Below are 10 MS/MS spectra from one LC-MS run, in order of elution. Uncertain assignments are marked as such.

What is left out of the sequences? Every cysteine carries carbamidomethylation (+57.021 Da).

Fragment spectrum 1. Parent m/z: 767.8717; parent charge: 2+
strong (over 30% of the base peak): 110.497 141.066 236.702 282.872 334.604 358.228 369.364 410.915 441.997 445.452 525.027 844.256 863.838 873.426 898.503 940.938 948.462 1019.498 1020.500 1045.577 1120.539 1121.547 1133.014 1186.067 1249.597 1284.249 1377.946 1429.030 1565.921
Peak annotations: -
Shortlist: no confident match

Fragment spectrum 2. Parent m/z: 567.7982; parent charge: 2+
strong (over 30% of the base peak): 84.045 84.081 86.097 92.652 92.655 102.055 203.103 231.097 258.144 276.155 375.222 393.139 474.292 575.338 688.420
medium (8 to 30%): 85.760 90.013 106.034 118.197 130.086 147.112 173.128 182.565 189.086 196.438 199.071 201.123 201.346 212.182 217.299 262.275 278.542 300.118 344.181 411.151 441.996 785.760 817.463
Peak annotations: -
Shortlist: unidentified

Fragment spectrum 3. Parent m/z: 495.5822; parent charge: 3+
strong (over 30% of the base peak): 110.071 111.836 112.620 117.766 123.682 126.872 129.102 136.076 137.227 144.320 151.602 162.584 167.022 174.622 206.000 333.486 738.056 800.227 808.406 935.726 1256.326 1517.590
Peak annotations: -
Shortlist: no confident match

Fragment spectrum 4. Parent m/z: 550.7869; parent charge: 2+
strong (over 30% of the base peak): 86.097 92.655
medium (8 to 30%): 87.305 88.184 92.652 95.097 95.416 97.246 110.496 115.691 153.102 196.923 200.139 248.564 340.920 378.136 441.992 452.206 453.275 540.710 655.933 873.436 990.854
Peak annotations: -
Shortlist: unassigned

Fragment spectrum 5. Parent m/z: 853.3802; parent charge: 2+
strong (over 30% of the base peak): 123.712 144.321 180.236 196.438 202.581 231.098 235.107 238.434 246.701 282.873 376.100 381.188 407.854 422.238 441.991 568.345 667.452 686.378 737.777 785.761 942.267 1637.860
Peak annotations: -
Shortlist: unknown

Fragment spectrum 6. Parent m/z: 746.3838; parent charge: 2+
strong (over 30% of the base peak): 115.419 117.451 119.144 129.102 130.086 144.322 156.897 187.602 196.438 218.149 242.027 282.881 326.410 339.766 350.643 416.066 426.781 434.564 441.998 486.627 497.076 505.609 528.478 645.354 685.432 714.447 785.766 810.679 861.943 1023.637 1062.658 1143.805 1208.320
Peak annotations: y6+ (645.354), y1-H2O+ (129.102), y1-NH3+ (130.086)
Shortlist:
1. KHTMSYVDPKTGK - about even

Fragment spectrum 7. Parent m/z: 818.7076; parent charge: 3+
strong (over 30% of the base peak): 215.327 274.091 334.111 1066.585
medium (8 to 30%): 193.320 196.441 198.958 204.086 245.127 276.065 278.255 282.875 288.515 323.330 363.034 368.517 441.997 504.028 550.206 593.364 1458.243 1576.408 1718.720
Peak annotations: -
Shortlist: unassigned

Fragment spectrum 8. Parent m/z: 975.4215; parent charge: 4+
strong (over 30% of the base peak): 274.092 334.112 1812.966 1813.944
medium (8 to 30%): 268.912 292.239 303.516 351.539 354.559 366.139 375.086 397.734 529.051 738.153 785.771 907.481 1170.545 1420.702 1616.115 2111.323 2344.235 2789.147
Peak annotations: -
Shortlist: unknown

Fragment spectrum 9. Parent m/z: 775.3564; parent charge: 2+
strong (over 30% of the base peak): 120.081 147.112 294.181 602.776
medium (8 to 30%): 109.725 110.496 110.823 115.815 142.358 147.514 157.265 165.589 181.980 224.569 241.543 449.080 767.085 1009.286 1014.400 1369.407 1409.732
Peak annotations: -
Shortlist: none found

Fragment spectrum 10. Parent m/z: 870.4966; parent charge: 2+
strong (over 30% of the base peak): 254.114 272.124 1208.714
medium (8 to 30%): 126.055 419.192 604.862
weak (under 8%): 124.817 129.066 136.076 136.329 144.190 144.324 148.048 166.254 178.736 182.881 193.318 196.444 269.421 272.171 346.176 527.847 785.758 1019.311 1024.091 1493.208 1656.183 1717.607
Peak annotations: -
Shortlist: no peptide assigned

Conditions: The sample is from Sparus aurata. Sample conditions: material: skin mucus; treatment: hypoxia. Cleaved with trypsin. These spectra were measured on Q Exactive.